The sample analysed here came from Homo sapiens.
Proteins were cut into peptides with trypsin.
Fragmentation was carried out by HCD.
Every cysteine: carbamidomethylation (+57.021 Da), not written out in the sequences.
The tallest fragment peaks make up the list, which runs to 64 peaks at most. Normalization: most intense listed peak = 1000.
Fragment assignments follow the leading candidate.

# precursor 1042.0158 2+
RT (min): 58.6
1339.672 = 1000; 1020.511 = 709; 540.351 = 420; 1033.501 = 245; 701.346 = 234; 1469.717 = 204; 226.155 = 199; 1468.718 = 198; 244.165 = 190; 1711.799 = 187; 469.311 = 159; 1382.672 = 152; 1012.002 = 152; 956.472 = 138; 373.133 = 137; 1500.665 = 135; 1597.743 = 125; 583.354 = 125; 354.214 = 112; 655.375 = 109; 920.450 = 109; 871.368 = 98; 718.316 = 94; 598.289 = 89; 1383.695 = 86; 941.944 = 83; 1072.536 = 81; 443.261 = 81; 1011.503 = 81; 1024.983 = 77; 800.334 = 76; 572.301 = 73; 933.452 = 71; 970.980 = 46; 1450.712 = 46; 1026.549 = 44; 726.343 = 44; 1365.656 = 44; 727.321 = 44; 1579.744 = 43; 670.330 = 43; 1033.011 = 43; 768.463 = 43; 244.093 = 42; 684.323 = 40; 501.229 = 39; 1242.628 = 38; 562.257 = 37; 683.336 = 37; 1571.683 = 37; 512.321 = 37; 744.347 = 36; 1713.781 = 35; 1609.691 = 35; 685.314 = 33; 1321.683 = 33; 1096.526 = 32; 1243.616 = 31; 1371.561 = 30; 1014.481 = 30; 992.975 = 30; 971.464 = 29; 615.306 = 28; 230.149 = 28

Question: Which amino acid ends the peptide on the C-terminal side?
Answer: Lysine, written K.

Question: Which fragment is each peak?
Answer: 226.155 -> y2-H2O, 230.149 -> internal-TK, 244.093 -> internal-NE, 244.165 -> y2, 354.214 -> b3-H2O, 373.133 -> internal-NEE, 469.311 -> y4, 501.229 -> internal-KNEE, 540.351 -> y5, 598.289 -> b5-NH3, 615.306 -> b5, 655.375 -> y6, 670.330 -> y12 2+, 726.343 -> b6-H2O, 727.321 -> b6-NH3, 744.347 -> b6, 768.463 -> y7, 920.450 -> b16 2+, 970.980 -> y17 2+, 1026.549 -> y9, 1033.011 -> precursor-H2O 2+, 1033.501 -> precursor-NH3 2+, 1242.628 -> y11, 1321.683 -> y12-H2O, 1339.672 -> y12, 1450.712 -> y13-H2O, 1468.718 -> y13, 1469.717 -> y13 isotope, 1579.744 -> y14-H2O, 1597.743 -> y14, 1711.799 -> b15

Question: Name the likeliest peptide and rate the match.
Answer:
  (+43.01)-VTKNEEPSEEEIDAPKPK (confidence 99%)

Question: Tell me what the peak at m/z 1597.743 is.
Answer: The signal at m/z 1597.743 corresponds to y14, namely the last 14 residues (EEPSEEEIDAPKPK), charge 1+.

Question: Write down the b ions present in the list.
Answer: b5, b6, b15 and b16.

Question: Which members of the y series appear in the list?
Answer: y2, y4, y5, y6, y7, y9, y11, y12, y13, y14 and y17.

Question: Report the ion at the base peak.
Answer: The peak at m/z 1339.672 is the ion y12, which here means the last 12 residues (PSEEEIDAPKPK), charge 1+.